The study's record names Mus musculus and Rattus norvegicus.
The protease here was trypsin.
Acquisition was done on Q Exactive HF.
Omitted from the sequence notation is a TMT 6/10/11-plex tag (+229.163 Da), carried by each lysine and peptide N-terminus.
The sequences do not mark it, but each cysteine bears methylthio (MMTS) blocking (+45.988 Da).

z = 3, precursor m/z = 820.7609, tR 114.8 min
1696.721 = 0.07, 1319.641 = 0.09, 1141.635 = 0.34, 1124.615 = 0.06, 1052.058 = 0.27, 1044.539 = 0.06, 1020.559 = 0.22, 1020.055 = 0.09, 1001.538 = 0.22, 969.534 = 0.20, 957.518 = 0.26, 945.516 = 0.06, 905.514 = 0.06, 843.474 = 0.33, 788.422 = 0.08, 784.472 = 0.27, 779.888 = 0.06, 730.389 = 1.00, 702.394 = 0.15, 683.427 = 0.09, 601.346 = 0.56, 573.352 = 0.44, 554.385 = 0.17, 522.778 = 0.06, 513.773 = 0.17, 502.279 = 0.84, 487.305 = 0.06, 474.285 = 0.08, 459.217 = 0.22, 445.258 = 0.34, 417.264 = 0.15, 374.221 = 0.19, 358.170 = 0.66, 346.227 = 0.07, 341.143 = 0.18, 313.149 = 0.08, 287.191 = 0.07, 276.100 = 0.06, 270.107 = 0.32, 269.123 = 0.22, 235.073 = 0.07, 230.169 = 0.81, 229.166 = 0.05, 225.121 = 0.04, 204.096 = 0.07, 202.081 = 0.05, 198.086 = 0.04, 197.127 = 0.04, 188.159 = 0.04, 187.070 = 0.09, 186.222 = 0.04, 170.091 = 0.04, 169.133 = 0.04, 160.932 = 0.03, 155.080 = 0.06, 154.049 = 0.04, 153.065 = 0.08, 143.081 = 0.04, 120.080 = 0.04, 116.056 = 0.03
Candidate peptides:
1. GSAGVELNSM(+15.99)QPVKETPGNA (prob. 99%)
Modifications: oxidation on M10; Precursor mass error: -5.0 ppm; Intensity explained: 82%; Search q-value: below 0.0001; From protein: Solute carrier family 2, facilitated glucose transporter member 3 (Slc2a3, Q07647); Location: 474-493; Precursor neutral mass: 2459.261 Da; Residues whose order the peaks leave open: M10-Q11, P12-V13, K14-E15, P17-G18, N19-A20
Fragment matches: 155.080 (int PG) | 169.133 (int PV-CO) | 187.070 (y2-NH3+) | 197.127 (int PV) | 202.081 (int NS) | 204.096 (y2+) | 230.169 (cleaved tag) | 235.073 (int SM(+15.99)) | 269.123 (int PGN) | 276.100 (int M(+15.99)Q) | 287.191 (b1+) | 341.143 (y4-NH3+) | 346.227 (a2+) | 358.170 (y4+) | 374.221 (b2+) | 417.264 (a3+) | 445.258 (b3+) | 459.217 (y5+) | 474.285 (a4+) | 487.305 (int KE) | 502.279 (b4+) | 554.385 (int PVK) | 573.352 (a5+) | 601.346 (b5+) | 683.427 (int PVKE) | 702.394 (a6+) | 730.389 (b6+) | 784.472 (int PVKET) | 843.474 (b7+) | 945.516 (y7+) | 957.518 (b8+) | 1001.538 (b15++) | 1044.539 (b9+) | 1052.058 (b16++) | 1124.615 (y9-NH3+) | 1141.635 (y9+) | 1319.641 (b11+)